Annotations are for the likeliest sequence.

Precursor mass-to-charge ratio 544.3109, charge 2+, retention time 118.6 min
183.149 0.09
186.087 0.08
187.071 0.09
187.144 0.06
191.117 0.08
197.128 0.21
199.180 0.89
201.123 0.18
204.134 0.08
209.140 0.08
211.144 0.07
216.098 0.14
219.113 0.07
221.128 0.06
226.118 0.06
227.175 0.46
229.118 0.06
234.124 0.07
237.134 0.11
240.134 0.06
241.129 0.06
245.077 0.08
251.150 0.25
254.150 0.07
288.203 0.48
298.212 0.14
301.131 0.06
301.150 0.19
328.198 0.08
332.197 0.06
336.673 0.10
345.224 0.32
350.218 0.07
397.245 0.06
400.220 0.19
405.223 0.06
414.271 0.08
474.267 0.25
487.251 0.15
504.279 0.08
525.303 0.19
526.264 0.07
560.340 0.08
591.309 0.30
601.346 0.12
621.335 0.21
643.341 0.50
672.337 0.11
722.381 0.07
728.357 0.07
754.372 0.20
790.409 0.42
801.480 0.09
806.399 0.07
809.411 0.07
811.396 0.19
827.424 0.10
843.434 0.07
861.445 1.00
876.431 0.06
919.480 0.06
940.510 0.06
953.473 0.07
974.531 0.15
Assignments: 204.134 = y2 +GK, 301.150 = y3 +D[Dehydrated], 400.220 = y4 +V, 487.251 = y5 +S, 643.341 = y7 +VG, 790.409 = y8 +F, 861.445 = y9 +A, 974.531 = y10 +L, 227.175 = b2 +LL, 298.212 = b3 +A, 526.264 = y6-H2O, 843.434 = y9-H2O, 199.180 = a2, 191.117 = internal AF-CO, 219.113 = internal AF, 332.197 = internal LAF
Candidates, best first:
1) LLAFVGSVD[Dehydrated]GK - 90%
Monoisotopic mass: 1086.6073 Da | Error: -0.1 ppm | Explained intensity: 44% | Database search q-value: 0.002 | From protein: Porphobilinogen deaminase (hemC, Q8KCJ4) | Residues: 258-268 | Observed mass: 1086.607 Da

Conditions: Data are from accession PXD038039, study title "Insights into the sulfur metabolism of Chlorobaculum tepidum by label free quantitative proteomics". This sample is of Chlorobaculum tepidum TLS origin. The sample: material: whole cell lysate; time: 20 hours post incubation. Proteolysis was carried out with trypsin. Peptide fragmentation: HCD.